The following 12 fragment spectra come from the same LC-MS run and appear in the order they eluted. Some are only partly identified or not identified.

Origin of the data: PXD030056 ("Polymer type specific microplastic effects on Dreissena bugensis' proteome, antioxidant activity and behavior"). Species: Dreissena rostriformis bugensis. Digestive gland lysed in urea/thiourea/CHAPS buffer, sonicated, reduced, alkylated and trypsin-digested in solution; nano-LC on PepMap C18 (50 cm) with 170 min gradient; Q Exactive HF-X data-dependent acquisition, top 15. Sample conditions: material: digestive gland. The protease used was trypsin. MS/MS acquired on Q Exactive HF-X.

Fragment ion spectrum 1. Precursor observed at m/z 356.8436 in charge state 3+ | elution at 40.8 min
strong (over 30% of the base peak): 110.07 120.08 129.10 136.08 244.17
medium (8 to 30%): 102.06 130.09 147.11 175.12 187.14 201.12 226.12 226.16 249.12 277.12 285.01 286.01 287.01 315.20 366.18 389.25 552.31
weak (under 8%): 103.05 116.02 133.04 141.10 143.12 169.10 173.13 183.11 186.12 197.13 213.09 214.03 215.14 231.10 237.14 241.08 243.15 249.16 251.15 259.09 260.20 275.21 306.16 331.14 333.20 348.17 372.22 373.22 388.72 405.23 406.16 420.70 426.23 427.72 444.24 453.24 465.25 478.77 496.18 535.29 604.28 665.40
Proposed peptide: DLHVC[+57.0215]EAPK (0.99)
Matched intensity: 38%
Bond coverage: 7 of 8
From protein: Uncharacterized protein (DPMN_170367, A0A9D4DW72)
Location: 74-82
Neutral mass: 1067.509 Da
Assigned peaks: 102.06 is imm(E), 110.07 is imm(H), 129.10 is y1-H2O, 130.09 is y1-NH3, 133.04 is imm(C(cam)), 147.11 is y1, 201.12 is a2, 226.16 is y2-H2O, 244.17 is y2, 315.20 is y3, 348.17 is b3-H2O, 366.18 is b3, 420.70 is y7(2+), 426.23 is y4-H2O, 444.24 is y4, 465.25 is b4, 604.28 is y5

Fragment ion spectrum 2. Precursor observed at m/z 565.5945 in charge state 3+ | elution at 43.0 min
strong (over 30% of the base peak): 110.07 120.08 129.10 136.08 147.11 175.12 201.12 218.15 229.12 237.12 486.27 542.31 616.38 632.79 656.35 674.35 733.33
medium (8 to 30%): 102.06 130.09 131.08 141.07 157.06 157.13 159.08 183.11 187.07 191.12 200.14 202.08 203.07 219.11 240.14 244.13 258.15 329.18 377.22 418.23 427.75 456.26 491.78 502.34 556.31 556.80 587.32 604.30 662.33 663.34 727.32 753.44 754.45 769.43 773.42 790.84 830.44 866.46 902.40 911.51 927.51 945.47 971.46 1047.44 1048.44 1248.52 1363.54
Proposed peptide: LDSNPDREYGEAEAK isolated at M+1 (0.99)
Matched intensity: 35%
Bond coverage: 7 of 14
From protein: UBC core domain-containing protein (DPMN_176480, A0A9D4IJ86)
Location: 242-256
Neutral mass: 1693.762 Da (M+1 peak)
Assigned peaks: 102.06 is imm(E), 129.10 is y1-H2O, 130.09 is y1-NH3, 136.08 is imm(Y), 147.11 is y1, 200.14 is y2-H2O, 201.12 is a2, 218.15 is y2, 229.12 is b2, 329.18 is y3-H2O, 418.23 is y4, 604.30 is y6, 632.79 is y11(2+), 733.33 is y13(2+), 790.84 is y14(2+)

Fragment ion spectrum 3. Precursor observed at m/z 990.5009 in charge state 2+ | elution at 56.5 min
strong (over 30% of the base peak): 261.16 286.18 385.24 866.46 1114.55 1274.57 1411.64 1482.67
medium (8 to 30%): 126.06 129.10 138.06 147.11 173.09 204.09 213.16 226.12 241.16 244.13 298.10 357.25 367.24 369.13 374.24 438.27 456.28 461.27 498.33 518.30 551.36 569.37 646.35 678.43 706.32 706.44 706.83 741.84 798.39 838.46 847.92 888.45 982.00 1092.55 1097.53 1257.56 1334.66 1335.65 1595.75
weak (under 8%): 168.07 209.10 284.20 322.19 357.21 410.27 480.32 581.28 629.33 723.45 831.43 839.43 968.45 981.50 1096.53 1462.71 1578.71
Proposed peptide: TAIVIGHC[+71.0371]PEGGQQGSLNK (0.70)
Neutral mass: 1978.987 Da
Assigned peaks: 129.10 is y1-H2O, 147.11 is y1, 173.09 is b2, 213.16 is internal IV, 244.13 is y2-NH3, 261.16 is y2, 284.20 is internal AIV, 286.18 is b3, 357.25 is a4, 367.24 is b4-H2O, 369.13 is internal GHC[+71.0371], 374.24 is y3, 385.24 is b4, 461.27 is y4, 480.32 is b5-H2O, 498.33 is b5, 518.30 is y5, 646.35 is y6, 741.84 is y14(2+), 798.39 is y15(2+), 831.43 is y8, 838.46 is a8, 847.92 is y16(2+), 866.46 is b8, 888.45 is y9, 981.50 is prec-H2O(2+), 982.00 is prec-NH3(2+), 1092.55 is b10, 1096.53 is y11-H2O, 1097.53 is y11-NH3, 1114.55 is y11, 1334.66 is b13, 1462.71 is b14, 1482.67 is y14, 1595.75 is y15

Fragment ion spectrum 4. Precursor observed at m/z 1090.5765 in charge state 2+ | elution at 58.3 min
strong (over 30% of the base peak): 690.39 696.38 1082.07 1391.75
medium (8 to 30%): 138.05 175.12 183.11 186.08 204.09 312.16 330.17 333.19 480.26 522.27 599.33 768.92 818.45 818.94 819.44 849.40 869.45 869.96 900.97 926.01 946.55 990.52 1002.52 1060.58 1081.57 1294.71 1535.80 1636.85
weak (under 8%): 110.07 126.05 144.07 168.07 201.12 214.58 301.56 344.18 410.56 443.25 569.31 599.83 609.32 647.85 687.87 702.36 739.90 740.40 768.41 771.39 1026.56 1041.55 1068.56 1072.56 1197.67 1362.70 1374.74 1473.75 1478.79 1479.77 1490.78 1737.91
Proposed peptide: VTEITTGSPPHNKQPIFGTR (0.90)
Matched intensity: 76%
Bond coverage: 16 of 19
Neutral mass: 2179.138 Da
Assigned peaks: 110.07 is imm(H), 175.12 is y1, 183.11 is b2-H2O, 201.12 is b2, 312.16 is b3-H2O, 330.17 is b3, 333.19 is y3, 344.18 is internal TEI, 443.25 is b4, 480.26 is y4, 599.33 is y10(2+), 647.85 is y11(2+), 687.87 is y12-NH3(2+), 690.39 is y6, 696.38 is y12(2+), 702.36 is b7, 739.90 is y13(2+), 740.40 is y13(2+) M+1, 768.41 is y14(2+), 771.39 is b8-H2O, 818.45 is y7, 818.94 is y15(2+), 819.44 is y15(2+) M+1, 869.45 is y16(2+), 926.01 is y17(2+), 946.55 is y8, 990.52 is y18(2+), 1060.58 is y9, 1081.57 is prec-H2O(2+), 1082.07 is prec-NH3(2+), 1197.67 is y10, 1294.71 is y11, 1362.70 is b13, 1374.74 is y12-NH3, 1391.75 is y12, 1473.75 is b14-NH3, 1478.79 is y13, 1490.78 is b14, 1535.80 is y14, 1636.85 is y15, 1737.91 is y16

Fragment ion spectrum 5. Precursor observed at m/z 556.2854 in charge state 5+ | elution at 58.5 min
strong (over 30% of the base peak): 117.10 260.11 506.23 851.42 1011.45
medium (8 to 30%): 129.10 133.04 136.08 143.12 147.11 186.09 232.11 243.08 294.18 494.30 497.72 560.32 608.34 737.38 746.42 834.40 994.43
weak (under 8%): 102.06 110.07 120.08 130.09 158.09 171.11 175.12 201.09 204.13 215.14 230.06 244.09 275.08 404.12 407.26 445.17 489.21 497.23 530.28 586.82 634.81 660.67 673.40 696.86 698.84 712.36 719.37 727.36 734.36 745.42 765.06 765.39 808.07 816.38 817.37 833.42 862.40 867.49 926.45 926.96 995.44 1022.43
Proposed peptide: VANAELAEKNNNLEREN[+0.9840]GHLSGQLR (0.80)
Neutral mass: 2776.391 Da
Assigned peaks: 102.06 is imm(E), 110.07 is imm(H), 143.12 is a2, 158.09 is y1-NH3, 171.11 is b2, 175.12 is y1, 560.32 is y5, 634.81 is b12(2+), 660.67 is y17(3+), 673.40 is y6, 727.36 is y19(3+), 765.06 is y20(3+), 765.39 is y20(3+) M+1, 808.07 is y21(3+), 867.49 is y8, 926.45 is y16(2+)

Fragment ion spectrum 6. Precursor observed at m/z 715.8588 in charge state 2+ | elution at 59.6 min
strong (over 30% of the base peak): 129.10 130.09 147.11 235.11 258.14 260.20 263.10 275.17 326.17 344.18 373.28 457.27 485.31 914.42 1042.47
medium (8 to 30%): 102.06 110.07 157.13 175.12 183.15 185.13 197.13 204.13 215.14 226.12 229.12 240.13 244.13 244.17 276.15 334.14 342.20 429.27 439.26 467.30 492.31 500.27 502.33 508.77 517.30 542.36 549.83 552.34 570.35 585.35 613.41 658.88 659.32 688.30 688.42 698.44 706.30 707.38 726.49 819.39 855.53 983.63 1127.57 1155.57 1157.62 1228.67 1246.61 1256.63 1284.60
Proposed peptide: IADDDRIDQLEK (0.99)
Matched intensity: 32%
Bond coverage: 7 of 11
From protein: Tropomyosin (DPMN_114642, A0A9D4QRY0)
Location: 135-146
Neutral mass: 1429.703 Da
Assigned peaks: 102.06 is imm(E), 129.10 is y1-H2O, 130.09 is y1-NH3, 147.11 is y1, 157.13 is a2, 185.13 is b2, 258.14 is y2-H2O, 276.15 is y2, 500.27 is y4-NH3, 508.77 is y8(2+), 517.30 is y4, 659.32 is y11(2+), 914.42 is b8, 1042.47 is b9, 1127.57 is a10, 1155.57 is b10, 1246.61 is y10, 1284.60 is b11

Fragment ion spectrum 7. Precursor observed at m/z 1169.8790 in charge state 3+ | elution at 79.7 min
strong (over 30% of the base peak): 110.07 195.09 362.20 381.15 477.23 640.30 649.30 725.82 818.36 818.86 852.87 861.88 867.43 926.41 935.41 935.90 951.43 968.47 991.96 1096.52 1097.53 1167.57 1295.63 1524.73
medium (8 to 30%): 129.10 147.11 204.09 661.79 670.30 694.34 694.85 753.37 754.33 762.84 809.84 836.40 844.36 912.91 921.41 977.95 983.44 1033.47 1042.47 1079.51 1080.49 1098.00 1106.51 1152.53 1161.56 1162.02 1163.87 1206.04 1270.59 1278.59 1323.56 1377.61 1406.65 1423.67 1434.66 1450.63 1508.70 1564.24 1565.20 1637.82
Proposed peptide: HGADIRADDEN[+0.9840]KDGQVFLTQQAQTNIYDSQK isolated at M+1 (0.60) or HGADIRADDENKDGQ[+0.9840]VFLTQQAQTNIYDSQK isolated at M+1 (0.30)
From protein: Uncharacterized protein (DPMN_074710, A0A9D3YKC3)
Location: 170-200
Neutral mass: 3506.615 Da (M+1 peak)
Assigned peaks (top candidate): 110.07 is imm(H), 129.10 is y1-H2O, 147.11 is y1, 195.09 is b2, 362.20 is y3, 381.15 is b4, 477.23 is y4, 640.30 is y5, 753.37 is y6, 836.40 is b8, 852.87 is b16-H2O(2+), 861.88 is b16(2+), 867.43 is y7, 926.41 is b17-H2O(2+), 935.41 is b17(2+), 951.43 is b9, 968.47 is y8, 983.44 is b18-NH3(2+), 991.96 is b18(2+), 1033.47 is b19-H2O(2+), 1042.47 is b19(2+), 1079.51 is y9-NH3, 1080.49 is b10, 1096.52 is y9, 1097.53 is b20-H2O(2+), 1098.00 is b20-NH3(2+), 1106.51 is b20(2+), 1161.56 is b21-H2O(2+), 1162.02 is b21-NH3(2+), 1163.87 is prec-NH3(3+), 1167.57 is y10, 1295.63 is y11, 1406.65 is y12-NH3, 1423.67 is y12, 1524.73 is y13, 1564.24 is b28-H2O(2+), 1637.82 is y14

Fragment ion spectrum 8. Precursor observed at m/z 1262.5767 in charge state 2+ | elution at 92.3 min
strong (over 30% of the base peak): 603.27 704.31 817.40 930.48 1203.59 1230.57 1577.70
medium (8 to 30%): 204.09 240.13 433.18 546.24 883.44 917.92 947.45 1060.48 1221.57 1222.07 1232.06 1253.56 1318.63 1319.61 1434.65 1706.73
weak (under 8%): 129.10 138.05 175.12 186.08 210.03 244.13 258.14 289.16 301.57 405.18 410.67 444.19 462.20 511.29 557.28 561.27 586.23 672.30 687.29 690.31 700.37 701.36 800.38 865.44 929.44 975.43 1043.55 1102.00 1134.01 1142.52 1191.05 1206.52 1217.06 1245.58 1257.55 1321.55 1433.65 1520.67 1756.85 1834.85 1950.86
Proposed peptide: GSIM[+15.9949]GLDKEGADDC[+57.0215]ILLN[+0.9840]GPC[+57.0215]GGR isolated at M+2 (0.85)
Matched intensity: 23%
Bond coverage: 9 of 23
From protein: Uncharacterized protein (DPMN_097920, A0A9D4LBC7)
Location: 30-53
Neutral mass: 2523.139 Da (M+2 peak)
Assigned peaks: 175.12 is y1, 240.13 is b3-H2O, 258.14 is b3, 289.16 is y3, 405.18 is b4, 433.18 is internal M[+15.9949]GLD, 444.19 is b5-H2O, 462.20 is b5, 511.29 is b6-CH4SO, 546.24 is y5, 557.28 is b6-H2O, 586.23 is y6-NH3, 603.27 is y6, 672.30 is b7-H2O, 690.31 is b7, 929.44 is b9-H2O, 947.45 is b9

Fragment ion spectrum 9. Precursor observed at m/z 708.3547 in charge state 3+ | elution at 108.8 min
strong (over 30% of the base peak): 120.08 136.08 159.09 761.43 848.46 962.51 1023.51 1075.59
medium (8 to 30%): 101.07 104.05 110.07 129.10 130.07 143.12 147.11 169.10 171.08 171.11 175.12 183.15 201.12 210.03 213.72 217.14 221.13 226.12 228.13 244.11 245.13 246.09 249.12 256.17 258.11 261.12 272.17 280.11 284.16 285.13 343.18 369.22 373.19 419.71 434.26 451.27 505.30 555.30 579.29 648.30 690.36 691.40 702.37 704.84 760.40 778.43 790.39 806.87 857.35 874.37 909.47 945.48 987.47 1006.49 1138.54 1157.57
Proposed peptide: M[+15.9949]ITHNSGNIINMSSVASSIK isolated at M+3 (0.55) or MITH[+15.9949]NSGNIINMSSVASSIK isolated at M+3 (0.20) or M[+15.9949]ITHN[+0.9840]SGNIINMSSVASSIK isolated at M+2 (0.05)
From protein: Dehydrogenase/reductase SDR family member 6 (DPMN_040929, A0A9D4CWX6)
Location: 119-138
Neutral mass: 2122.042 Da (M+3 peak)
Assigned peaks (top candidate): 104.05 is imm(M), 110.07 is imm(H), 129.10 is y1-H2O, 147.11 is y1, 261.12 is b2, 434.26 is y4, 505.30 is y5, 691.40 is y7, 702.37 is y14-NH3(2+), 778.43 is y8, 909.47 is y9, 987.47 is b19(2+), 1006.49 is y10-NH3, 1023.51 is y10

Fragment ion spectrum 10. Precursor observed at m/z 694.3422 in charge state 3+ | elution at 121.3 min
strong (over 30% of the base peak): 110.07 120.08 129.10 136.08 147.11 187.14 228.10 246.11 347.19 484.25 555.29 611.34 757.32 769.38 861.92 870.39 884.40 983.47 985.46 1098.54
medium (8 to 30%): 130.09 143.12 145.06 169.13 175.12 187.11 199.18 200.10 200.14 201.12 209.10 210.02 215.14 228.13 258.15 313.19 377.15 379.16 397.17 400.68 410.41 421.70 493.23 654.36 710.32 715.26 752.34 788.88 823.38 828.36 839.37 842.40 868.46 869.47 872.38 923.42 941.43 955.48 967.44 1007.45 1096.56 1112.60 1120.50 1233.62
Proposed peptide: SGTIFDNILITDDVAHAEK with a sodium ion in place of a proton (+21.982 Da); the site is not settled (0.90)
From protein: Calreticulin (DPMN_030533, A0A9D4RI67)
Location: 324-342
Neutral mass: 2080.005 Da
Assigned peaks: 110.07 is imm(H), 120.08 is imm(F), 129.10 is y1-H2O, 130.09 is y1-NH3, 145.06 is b2, 147.11 is y1, 187.14 is internal TI-CO, 200.14 is internal NI-CO, 209.10 is internal AH, 215.14 is internal TI, 228.10 is b3-H2O, 228.13 is internal NI, 246.11 is b3, 258.15 is y2-H2O, 347.19 is y3, 484.25 is y4, 493.23 is y9(2+), 555.29 is y5, 654.36 is y6, 757.32 is b7, 769.38 is y7, 842.40 is a8, 861.92 is y15(2+), 870.39 is b8, 884.40 is y8, 955.48 is a9, 967.44 is y9-H2O, 983.47 is b9, 985.46 is y9, 1096.56 is b10, 1098.54 is y10

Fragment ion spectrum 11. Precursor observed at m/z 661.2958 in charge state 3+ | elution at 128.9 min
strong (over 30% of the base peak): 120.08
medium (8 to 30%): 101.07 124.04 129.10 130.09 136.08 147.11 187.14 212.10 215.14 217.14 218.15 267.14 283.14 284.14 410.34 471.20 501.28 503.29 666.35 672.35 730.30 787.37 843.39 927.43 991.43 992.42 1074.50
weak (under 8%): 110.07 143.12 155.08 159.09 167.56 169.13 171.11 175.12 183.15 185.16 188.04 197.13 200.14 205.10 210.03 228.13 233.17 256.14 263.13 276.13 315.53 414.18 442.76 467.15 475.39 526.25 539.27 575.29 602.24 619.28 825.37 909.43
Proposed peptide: GPGMQMAGIFGM[+15.9949]DGNPWAK isolated at M+1 (0.99)
Matched intensity: 62%
Bond coverage: 12 of 18
From protein: Profilin (DPMN_127932, A0A9D4GZW4)
Location: 13-31
Neutral mass: 1980.866 Da (M+1 peak)
Assigned peaks: 101.07 is imm(Q), 120.08 is imm(F), 129.10 is y1-H2O, 130.09 is y1-NH3, 143.12 is internal GI-CO, 147.11 is y1, 155.08 is b2, 159.09 is imm(W), 171.11 is internal GI, 200.14 is y2-H2O, 205.10 is internal FG, 212.10 is b3, 218.15 is y2, 256.14 is internal PW-CO, 284.14 is internal PW, 414.18 is internal PGMQ, 471.20 is b5, 501.28 is y4, 602.24 is b6, 672.35 is y6, 730.30 is b8, 787.37 is y7, 825.37 is b9-H2O, 843.39 is b9, 927.43 is y9-CH4SO, 991.43 is y9, 1074.50 is y10-CH4SO

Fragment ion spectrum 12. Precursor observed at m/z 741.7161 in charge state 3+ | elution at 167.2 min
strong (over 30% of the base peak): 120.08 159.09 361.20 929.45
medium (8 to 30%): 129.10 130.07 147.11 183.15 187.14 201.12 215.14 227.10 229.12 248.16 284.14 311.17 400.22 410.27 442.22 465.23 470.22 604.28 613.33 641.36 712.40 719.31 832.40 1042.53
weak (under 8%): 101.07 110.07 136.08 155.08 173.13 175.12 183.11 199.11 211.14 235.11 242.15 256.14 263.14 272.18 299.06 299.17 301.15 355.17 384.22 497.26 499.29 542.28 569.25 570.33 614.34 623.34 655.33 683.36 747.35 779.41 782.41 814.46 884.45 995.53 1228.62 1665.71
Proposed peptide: unassigned
Neutral mass: 2222.126 Da